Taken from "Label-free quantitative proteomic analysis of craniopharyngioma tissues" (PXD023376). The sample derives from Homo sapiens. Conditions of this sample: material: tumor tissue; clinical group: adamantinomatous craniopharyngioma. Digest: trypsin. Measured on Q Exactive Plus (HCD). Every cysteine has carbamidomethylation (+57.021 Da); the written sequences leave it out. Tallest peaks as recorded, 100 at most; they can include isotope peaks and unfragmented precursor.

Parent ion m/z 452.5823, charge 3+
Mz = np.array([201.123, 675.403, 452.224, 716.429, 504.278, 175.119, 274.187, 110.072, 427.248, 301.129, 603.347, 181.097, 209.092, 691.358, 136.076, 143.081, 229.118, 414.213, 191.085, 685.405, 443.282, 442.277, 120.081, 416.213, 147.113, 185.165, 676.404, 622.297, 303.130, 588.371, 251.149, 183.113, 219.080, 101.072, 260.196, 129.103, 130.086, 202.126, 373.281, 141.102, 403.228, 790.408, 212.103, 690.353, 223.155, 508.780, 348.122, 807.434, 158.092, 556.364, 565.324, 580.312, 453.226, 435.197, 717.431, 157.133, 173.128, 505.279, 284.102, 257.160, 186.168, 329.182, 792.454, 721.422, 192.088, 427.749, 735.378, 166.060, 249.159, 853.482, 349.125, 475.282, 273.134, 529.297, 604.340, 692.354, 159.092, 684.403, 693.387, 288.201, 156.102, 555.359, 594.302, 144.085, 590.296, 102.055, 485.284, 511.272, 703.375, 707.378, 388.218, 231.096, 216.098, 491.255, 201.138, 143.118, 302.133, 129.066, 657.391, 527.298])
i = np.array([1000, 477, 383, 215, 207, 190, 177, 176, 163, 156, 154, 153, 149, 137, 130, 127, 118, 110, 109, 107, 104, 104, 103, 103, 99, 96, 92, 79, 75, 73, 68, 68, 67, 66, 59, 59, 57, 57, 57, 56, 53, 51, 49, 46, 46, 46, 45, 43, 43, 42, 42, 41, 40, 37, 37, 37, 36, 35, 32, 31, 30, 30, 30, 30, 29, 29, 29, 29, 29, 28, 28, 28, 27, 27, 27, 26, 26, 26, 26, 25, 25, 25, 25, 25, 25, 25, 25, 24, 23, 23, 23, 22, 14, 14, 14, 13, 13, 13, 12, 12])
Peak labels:
ion	m/z
a1	102.055
imm. H	110.072
imm. Y	136.076
y1-NH3	158.092
y1	175.119
b2-H2O	209.092
y2-NH3	257.160
y2	274.187
y3	403.228
internal-LYH	414.213
y7^2	427.248
y7^2 isotope	427.749
y4	504.278
y4 isotope	505.279
y8^2	508.780
internal-LYHL	527.298
y9^2	565.324
y5	603.347
b5-H2O	622.297
y6	716.429
y6 isotope	717.431
b6-H2O	735.378
y7	853.482
Candidate: EPLYHLVTEVR
Certainty: high
PTMs: none
Molecular formula: C62H98N16O18
Mass error: +0.4 ppm
Explained intensity: 28%
Cleavages seen: 9 of 10
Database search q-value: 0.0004
Organism: Homo sapiens
Residues whose order the peaks leave open: E1-P2